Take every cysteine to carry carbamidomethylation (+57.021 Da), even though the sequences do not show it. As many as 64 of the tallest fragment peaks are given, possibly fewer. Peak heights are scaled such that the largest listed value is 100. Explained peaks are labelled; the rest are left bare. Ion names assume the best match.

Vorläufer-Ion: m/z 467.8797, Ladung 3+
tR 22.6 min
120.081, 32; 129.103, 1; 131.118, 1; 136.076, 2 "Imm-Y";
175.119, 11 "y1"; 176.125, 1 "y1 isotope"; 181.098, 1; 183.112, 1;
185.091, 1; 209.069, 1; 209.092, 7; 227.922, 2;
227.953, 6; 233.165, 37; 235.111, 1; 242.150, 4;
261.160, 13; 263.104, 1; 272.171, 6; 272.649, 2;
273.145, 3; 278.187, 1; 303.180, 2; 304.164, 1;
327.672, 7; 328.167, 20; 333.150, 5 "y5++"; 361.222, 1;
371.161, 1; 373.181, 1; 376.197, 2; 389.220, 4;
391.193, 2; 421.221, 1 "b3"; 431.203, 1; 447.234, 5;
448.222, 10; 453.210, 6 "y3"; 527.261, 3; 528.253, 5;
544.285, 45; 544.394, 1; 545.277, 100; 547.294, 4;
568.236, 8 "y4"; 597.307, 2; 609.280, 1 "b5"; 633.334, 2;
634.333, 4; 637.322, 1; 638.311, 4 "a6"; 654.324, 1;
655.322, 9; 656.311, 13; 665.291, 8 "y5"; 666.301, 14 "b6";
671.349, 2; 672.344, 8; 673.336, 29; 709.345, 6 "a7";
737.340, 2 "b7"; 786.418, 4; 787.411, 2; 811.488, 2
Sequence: RYTMGGAPDYDR - 0.90
Modified residues: none; Calculated monoisotopic mass: 1400.6143 Da; Matched intensity: 15%; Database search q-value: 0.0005; Protein's organism: Heterocephalus glaber
Probably co-isolated: FLQPGSQR (2+), giving 261.16 (b2) | 303.18 (y2) | 389.22 (b3) | 447.23 (y4) | 544.29 (y5) | 672.34 (y6)

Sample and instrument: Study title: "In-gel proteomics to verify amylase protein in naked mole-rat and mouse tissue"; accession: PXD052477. Organisms in this study: Mus musculus and Heterocephalus glaber. Sample conditions: extract: in-gel tryptic digest. Protein cleavage by trypsin. Fragmentation: HCD; instrument: Orbitrap Exploris 480.